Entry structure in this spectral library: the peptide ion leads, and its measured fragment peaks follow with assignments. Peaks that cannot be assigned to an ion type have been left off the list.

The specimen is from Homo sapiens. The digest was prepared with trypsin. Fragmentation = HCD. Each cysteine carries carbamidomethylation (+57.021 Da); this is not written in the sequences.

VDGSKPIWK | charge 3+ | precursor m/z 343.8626
129.102;100.0 <y1-H2O>
543.328;53.2 <y4>
465.755;39.1 <y8++>
147.113;33.4 <y1>
333.192;33.2 <y2>
159.092;27.9 <imm W>
408.242;27.7 <y7++>
130.086;25.9 <y1-NH3>
187.108;17.6 <a2>
397.223;11.2 <int. PIW>
215.102;8.7 <b2>
457.245;7.5 <y8-NH3++>
456.750;7.1 <y8-H2O++>
272.171;6.8 <y4++>
379.733;5.9 <y6++>
671.424;3.9 <y5>
525.317;3.8 <y4-H2O>
339.239;3.7 <int. KPI>
316.166;3.3 <y2-NH3>
446.279;2.9 <y3>
Confidence: 0.99

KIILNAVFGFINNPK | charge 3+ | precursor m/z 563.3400
120.082;100.0 <imm F>
789.432;85.5 <y7>
936.507;69.9 <y8>
653.443;68.0 <b6>
585.338;46.7 <y5>
752.515;39.3 <b7>
732.410;35.8 <y6>
472.253;34.6 <y4>
582.404;22.0 <b5>
636.416;21.5 <b6-NH3>
244.168;20.5 <y2>
177.104;9.4 <int. FG-CO>
455.230;8.3 <y4-NH3>
625.444;7.4 <a6>
205.099;6.8 <int. FG>
129.104;6.2 <y1-H2O>
299.173;5.3 <int. LNA>
355.276;5.2 <b3>
Confidence: 0.99

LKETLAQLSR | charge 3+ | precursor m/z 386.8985
375.235;100.0 <y3>
503.293;75.6 <y4>
486.267;55.6 <y4-NH3>
262.151;52.4 <y2>
574.330;36.1 <y5>
175.119;24.5 <y1>
585.360;20.4 <b5>
243.145;18.3 <y4-H2O++>
472.277;17.8 <b4>
557.298;14.8 <y5-NH3>
485.282;12.1 <y4-H2O>
656.397;11.3 <b6>
245.124;11.0 <y2-NH3>
200.103;10.1 <int. AQ>
242.186;7.9 <b2>
454.266;6.8 <b4-H2O>
326.171;6.8 <int. ETL-H2O>
567.351;6.5 <b5-H2O>
371.228;6.4 <b3>
357.224;5.8 <y3-H2O>
158.092;5.6 <y1-NH3>
279.155;4.7 <y5-NH3++>
358.209;4.4 <y3-NH3>
514.791;4.4 <y9-NH3++>
784.457;4.3 <b7>
638.386;4.2 <b6-H2O>
444.285;4.1 <a4>
523.305;4.1 <y9++>
344.181;3.8 <int. ETL>
353.218;3.2 <b3-H2O>
188.121;3.1 <y3++>
415.218;3.1 <int. ETLA>
252.150;3.0 <y4++>
Confidence: 0.99

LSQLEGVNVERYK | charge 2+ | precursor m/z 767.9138
964.520;100.0 <y8>
1093.562;80.4 <y9>
1206.645;42.6 <y10>
808.432;40.7 <y6>
311.171;36.3 <b3-H2O>
329.182;30.1 <b3>
216.098;18.8 <int. SQ>
129.102;17.7 <y1-H2O>
907.500;14.3 <y7>
595.319;13.1 <y4>
466.276;12.5 <y3>
659.343;12.5 <y11-NH3++>
694.390;11.4 <y5>
658.850;11.2 <y11-H2O++>
442.265;10.2 <b4>
711.370;10.1 <y12++>
242.150;9.4 <int. QL>
147.113;9.0 <y1>
1076.537;8.7 <y9-NH3>
1075.553;8.6 <y9-H2O>
214.155;7.9 <int. QL-CO>
1421.737;7.8 <y12>
947.496;7.8 <y8-NH3>
1334.710;7.2 <y11>
791.406;7.2 <y6-NH3>
243.134;6.5 <int. LE>
603.826;6.4 <y10++>
310.176;6.4 <y2>
201.123;6.2 <b2>
183.113;5.9 <b2-H2O>
173.128;5.9 <a2>
458.223;5.7 <int. SQLE>
667.858;5.6 <y11++>
225.123;5.0 <int. LE-H2O>
371.193;4.6 <int. QLE>
130.085;4.5 <y1-NH3>
1189.622;4.2 <y10-NH3>
187.071;3.9 <int. EG>
1317.680;3.9 <y11-NH3>
547.285;3.7 <y9++>
759.404;3.5 <prec-NH3++>
414.269;3.4 <a4>
312.154;3.3 <b3-NH3>
301.186;3.3 <a3>
353.180;3.3 <int. QLE-H2O>
790.416;3.2 <y6-H2O>
198.086;3.1 <int. SQ-H2O>
Confidence: 0.99